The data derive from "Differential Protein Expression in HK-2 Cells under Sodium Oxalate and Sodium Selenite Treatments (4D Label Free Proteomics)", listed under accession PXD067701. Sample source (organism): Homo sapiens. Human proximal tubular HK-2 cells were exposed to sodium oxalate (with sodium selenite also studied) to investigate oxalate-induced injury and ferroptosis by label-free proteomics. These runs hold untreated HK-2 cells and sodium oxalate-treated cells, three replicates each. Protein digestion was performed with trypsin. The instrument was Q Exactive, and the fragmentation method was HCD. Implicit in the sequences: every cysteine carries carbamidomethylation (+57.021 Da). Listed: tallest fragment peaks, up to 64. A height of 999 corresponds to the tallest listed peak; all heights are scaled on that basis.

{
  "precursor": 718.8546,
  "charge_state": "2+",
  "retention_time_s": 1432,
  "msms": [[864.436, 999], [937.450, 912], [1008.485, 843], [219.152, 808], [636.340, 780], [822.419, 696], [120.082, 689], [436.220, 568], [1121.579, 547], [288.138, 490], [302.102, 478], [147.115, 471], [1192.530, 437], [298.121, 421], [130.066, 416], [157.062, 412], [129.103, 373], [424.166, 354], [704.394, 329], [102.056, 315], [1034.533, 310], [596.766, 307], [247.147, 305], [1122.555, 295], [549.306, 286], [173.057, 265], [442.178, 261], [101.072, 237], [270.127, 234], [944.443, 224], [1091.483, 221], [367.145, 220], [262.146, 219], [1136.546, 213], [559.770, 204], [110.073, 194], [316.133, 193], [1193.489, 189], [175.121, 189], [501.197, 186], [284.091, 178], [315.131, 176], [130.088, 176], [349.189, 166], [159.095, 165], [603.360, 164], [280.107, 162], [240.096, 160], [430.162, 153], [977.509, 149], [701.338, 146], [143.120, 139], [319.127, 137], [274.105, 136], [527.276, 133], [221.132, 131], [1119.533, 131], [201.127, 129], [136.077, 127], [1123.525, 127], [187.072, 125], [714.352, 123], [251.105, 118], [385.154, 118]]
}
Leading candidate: EWSGICTTQQVK (prob. 99%)
Calculated monoisotopic mass: 1435.6766 Da | Precursor error: +12.6 ppm | Protein's organism: Homo sapiens | Residues the ladder does not order: E1-W2, T8-V11
Annotated peaks:
imm(Q)	101.072
a1	102.056
y1-H2O	129.103
y1-NH3	130.088
y1	147.115
imm(W)	159.095
a2	288.138
b2-H2O	298.121
b2	316.133
b3-H2O	385.154
b4-H2O	442.178
y5	603.360
y6	704.394
y7	864.436
y8	977.509
y9	1034.533
y10	1121.579